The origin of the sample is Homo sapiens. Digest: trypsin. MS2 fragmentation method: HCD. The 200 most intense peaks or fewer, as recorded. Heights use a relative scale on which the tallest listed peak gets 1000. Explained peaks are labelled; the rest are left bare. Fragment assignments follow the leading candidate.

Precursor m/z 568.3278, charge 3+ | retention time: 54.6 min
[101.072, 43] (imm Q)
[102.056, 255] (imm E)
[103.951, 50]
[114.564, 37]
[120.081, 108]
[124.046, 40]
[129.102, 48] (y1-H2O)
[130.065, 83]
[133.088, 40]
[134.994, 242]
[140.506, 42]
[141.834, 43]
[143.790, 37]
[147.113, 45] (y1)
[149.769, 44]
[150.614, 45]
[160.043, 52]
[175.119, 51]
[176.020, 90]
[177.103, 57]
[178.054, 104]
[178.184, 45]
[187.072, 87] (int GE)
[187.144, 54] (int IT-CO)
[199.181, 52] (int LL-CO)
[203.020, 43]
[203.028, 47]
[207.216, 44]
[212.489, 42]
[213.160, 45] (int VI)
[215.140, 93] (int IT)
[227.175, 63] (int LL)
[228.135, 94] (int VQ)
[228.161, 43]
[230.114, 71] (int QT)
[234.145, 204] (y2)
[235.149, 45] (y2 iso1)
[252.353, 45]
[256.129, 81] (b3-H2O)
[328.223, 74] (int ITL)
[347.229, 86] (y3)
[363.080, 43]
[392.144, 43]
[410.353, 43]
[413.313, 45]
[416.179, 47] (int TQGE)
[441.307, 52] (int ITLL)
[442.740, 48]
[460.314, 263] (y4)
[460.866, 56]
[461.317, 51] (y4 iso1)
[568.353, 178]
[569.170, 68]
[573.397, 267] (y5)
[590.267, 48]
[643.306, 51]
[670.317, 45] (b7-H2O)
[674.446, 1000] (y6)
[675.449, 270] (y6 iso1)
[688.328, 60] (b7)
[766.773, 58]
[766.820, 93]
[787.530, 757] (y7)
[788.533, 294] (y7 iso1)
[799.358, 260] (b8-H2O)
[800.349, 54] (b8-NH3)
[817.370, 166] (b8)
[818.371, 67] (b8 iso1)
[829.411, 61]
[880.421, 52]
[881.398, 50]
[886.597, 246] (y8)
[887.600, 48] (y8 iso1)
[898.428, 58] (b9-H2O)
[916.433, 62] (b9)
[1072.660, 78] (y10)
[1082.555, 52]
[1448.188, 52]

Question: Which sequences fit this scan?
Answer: SSVQTQGEVITLLLSK (high)

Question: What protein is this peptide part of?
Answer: Zinc finger protein ZFAT (ZFAT, Q9P243), residues 622 to 637.

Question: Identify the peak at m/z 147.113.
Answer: The peak at m/z 147.113 belongs to y1, i.e. the last residue (K), charge 1+.

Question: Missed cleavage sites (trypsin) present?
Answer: None were missed.

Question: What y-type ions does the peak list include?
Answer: y1, y2, y3, y4, y5, y6, y7, y8 and y10.